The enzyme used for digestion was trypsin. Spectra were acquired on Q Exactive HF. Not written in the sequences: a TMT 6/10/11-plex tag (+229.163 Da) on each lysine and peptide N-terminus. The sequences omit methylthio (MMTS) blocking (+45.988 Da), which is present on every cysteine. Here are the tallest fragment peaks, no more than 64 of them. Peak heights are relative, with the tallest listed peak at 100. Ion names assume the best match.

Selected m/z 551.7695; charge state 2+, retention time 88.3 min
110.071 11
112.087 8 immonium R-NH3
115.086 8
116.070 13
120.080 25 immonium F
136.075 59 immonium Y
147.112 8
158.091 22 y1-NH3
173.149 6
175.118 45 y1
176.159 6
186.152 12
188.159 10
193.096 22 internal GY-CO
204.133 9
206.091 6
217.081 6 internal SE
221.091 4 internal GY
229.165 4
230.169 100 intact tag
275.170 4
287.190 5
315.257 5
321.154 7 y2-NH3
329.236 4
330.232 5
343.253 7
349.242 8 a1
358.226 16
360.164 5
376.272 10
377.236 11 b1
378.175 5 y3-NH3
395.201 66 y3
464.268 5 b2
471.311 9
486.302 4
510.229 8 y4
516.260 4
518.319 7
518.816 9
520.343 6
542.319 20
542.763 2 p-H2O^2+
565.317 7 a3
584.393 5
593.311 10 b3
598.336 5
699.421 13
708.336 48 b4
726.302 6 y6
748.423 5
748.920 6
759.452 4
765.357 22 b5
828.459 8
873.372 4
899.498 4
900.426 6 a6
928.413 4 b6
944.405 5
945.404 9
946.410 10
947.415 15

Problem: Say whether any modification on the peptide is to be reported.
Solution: No, none.

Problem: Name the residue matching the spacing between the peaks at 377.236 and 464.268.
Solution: Delta = 87.032; match: serine (S) (residue mass 87.032).

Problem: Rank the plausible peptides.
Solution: FSEDGYR
How sure: 0.99

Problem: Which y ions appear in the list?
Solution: y1, y3, y4 and y6.

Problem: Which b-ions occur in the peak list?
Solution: b1, b2, b3, b4, b5 and b6.